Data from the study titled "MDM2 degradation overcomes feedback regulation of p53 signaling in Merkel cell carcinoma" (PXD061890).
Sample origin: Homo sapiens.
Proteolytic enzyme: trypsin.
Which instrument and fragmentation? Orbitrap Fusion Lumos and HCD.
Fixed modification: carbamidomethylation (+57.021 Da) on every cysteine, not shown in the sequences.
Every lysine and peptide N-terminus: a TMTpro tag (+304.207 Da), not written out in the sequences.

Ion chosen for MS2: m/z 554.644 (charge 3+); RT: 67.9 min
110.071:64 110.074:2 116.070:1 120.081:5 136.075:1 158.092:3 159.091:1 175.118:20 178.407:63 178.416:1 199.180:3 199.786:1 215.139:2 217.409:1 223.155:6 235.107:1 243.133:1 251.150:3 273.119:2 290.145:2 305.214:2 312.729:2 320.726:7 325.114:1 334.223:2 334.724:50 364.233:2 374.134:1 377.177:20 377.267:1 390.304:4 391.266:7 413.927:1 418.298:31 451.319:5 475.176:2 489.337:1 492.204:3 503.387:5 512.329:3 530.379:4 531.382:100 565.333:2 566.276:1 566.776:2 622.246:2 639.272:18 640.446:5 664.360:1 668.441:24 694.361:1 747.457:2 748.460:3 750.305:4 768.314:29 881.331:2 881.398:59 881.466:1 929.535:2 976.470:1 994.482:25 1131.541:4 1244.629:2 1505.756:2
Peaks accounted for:
y1 +R	175.118
y2 +D	290.145
y3 +S	377.177
y4 +D	492.204
y5 +F	639.272
y6 +E	768.314
y7 +L	881.398
y8 +I	994.482
y9 +H	1131.541
y9²⁺	566.276
y10 +L	1244.629
b1 +L	418.298
b2 +L	531.382
b3 +H	668.441
b3²⁺	334.724
b4²⁺ +I	391.266
b6²⁺ +LE	512.329
y1-NH3	158.092
y2-NH3	273.119
y4-NH3	475.176
y5-NH3	622.246
y6-H2O	750.305
y8-H2O	976.470
a1	390.304
a2	503.387
a3	640.446
int. LE-CO	215.139
int. LH-CO	223.155
int. LE	243.133
int. LH	251.150
int. LHI	364.233
imm. H	110.071
imm. F	120.081
whole tag	305.214
y9²⁺ M+1	566.776
Best candidate: LLHILEFDSDR (prob. 99%)
Molecular formula: C69[13C]7H121N17[15N]2O22
Explained intensity: 81%
Backbone bonds with an ion: 10 of 10
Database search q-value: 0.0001
Protein match: Phospholipid-transporting ATPase IF (ATP11B, Q9Y2G3)
Residues the ladder does not order: none